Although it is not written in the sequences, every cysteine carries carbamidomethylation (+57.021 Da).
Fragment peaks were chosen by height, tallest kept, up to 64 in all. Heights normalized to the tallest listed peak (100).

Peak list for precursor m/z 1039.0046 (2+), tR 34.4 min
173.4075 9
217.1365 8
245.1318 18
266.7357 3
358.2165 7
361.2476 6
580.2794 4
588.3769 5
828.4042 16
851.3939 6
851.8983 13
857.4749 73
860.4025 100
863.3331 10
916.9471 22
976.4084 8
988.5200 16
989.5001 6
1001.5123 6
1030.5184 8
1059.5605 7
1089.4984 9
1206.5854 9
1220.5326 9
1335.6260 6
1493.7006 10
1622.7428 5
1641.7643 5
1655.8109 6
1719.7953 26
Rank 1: IMLPEGTEM(ox)AMPGDNITIK (99%)
Formula: C88H149N21O30S3
Error: +0.2 ppm
Matched intensity: 85%
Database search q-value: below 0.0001
Protein match: Elongation factor Tu (tuf, A0A0D8FWX0)
Residues: 343-361
Specificity: one end was not made by the enzyme
Matched peaks:
y16^2	860.4025
y8	857.4749
y16	1719.7953
y17^2	916.9471
b2	245.1318
y9	988.5200
y16-CH4SO^2	828.4042
y16-NH3^2	851.8983
y14	1493.7006
b10	1089.4984
b11	1220.5326
y11	1206.5854
a2	217.1365
y10	1059.5605
b3	358.2165
y12	1335.6260
y3	361.2476
y16-H2O^2	851.3939
y15	1622.7428
y5	588.3769

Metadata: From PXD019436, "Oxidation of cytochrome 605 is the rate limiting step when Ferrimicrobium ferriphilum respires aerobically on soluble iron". This sample is of Ferrimicrobium acidiphilum DSM 19497 origin. The sample: strain: DSM 19497; material: cells. Enzymatic digestion was performed using trypsin. MS/MS on Orbitrap Fusion, fragmentation by HCD.